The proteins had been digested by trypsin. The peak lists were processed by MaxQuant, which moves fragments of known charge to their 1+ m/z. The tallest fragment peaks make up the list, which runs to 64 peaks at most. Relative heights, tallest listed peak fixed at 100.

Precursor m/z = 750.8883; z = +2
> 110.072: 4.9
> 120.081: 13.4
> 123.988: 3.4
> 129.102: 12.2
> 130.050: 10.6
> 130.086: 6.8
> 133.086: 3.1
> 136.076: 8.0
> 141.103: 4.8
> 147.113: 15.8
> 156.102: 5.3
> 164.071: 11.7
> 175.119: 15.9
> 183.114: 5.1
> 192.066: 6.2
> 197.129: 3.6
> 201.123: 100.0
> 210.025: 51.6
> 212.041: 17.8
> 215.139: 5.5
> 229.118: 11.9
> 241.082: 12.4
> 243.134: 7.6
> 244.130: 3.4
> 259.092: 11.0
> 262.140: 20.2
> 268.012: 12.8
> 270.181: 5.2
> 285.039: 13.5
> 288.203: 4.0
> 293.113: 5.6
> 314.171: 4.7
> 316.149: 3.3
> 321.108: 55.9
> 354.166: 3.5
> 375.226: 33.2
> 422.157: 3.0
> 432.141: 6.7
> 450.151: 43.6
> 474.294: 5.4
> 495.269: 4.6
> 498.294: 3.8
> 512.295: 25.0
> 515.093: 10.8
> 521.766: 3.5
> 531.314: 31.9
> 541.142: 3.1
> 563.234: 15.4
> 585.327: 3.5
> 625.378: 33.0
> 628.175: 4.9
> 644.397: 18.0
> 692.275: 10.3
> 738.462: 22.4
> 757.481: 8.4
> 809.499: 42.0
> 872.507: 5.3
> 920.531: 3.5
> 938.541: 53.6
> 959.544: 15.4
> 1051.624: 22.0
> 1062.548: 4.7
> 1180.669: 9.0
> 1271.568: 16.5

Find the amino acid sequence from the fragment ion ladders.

The neutral mass is 1499.762 Da for the 2+ precursor at m/z 750.8883.

y series from the C-terminal end, starting value H2O + H+ (19.018):
y1 175.119: +156.101 = R
y2 288.203: +113.084 = L/I
y4 512.295: +224.092 = a gap, perhaps H + S
y5 625.378: +113.083 = L/I
y6 738.462: +113.084 = L/I
y7 809.499: +71.037 = A
y8 938.541: +129.042 = E
y9 1051.624: +113.083 = L/I
y10 1180.669: +129.045 = E
Interval from the last y ion to the full peptide (MH+): 320.10 = a gap (residues unknown)

Beginning at a proton (1.007), read the b ions from the N-terminus:
b1 192.066: +191.059 = Y with the terminal +27.99
b2 321.108: +129.042 = E
b3 450.151: +129.043 = E
b4 563.234: +113.083 = L/I
b5 692.275: +129.041 = E

From these steps alone: [+27.9949]-YEELEALL<224.092>LR. Any L could be I.

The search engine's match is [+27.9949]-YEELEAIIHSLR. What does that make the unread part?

Gap 224.092 -> HS (224.091)
Its calculated mass is 1499.762 Da, and the precursor gives 1499.762.

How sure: 90%
Matched peaks: imm. H = 110.072, imm. Y = 136.076, a1 = 164.071, y1 = 175.119, SL-H2O internal = 183.114, b1 = 192.066, SL internal = 201.123, EL-CO internal = 215.139, EE-H2O internal = 241.082, EL internal = 243.134, EE internal = 259.092, y2 = 288.203, a2 = 293.113, LEA internal = 314.171, b2 = 321.108, a3 = 422.157, b3-H2O = 432.141, b3 = 450.151, y4-NH3 = 495.269, y4 = 512.295, b4 = 563.234, y5 = 625.378, b5 = 692.275, y6 = 738.462, y7 = 809.499, y8-H2O = 920.531, y8 = 938.541, y9 = 1051.624, y10 = 1180.669